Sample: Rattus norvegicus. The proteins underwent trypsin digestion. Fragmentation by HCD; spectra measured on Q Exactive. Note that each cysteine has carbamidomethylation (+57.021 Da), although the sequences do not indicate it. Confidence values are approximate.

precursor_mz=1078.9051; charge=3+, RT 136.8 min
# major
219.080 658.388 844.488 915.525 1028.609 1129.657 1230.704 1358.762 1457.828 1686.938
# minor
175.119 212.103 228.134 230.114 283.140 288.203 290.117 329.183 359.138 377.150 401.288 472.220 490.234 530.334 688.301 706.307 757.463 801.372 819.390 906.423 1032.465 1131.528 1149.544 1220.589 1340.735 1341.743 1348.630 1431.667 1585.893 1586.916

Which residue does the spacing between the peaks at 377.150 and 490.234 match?
The gap equals 113.084 and corresponds to leucine or isoleucine (L/I), which has a residue mass of 113.084.

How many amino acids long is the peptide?
It has 31 residues.

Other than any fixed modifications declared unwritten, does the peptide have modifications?
Yes, it is modified: oxidation on M1.

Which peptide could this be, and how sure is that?
  M[+15.9949]AASLSELSGSVAQTVTQVQTTLASVQELLR, almost certain

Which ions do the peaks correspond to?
[(915.53, "y8"), (844.49, "y7"), (1358.76, "y12"), (1230.70, "y11"), (1129.66, "y10"), (1028.61, "y9"), (1457.83, "y13"), (658.39, "y5"), (1686.94, "y15"), (219.08, "b2"), (230.11, "int(QT)"), (175.12, "y1"), (819.39, "b8"), (1131.53, "b12-H2O"), (757.46, "y6"), (290.12, "b3"), (1585.89, "y14"), (288.20, "y2"), (472.22, "b5-H2O"), (1220.59, "b13"), (706.31, "b7"), (329.18, "int(QTV)"), (906.42, "b9"), (1348.63, "b14"), (1341.74, "y12-NH3"), (1032.47, "b11-H2O"), (377.15, "b4"), (490.23, "b5"), (530.33, "y4"), (212.10, "int(QT-H2O)"), (401.29, "y3"), (1149.54, "b12"), (228.13, "int(QV)"), (359.14, "b4-H2O"), (688.30, "b7-H2O"), (1431.67, "b15-H2O")]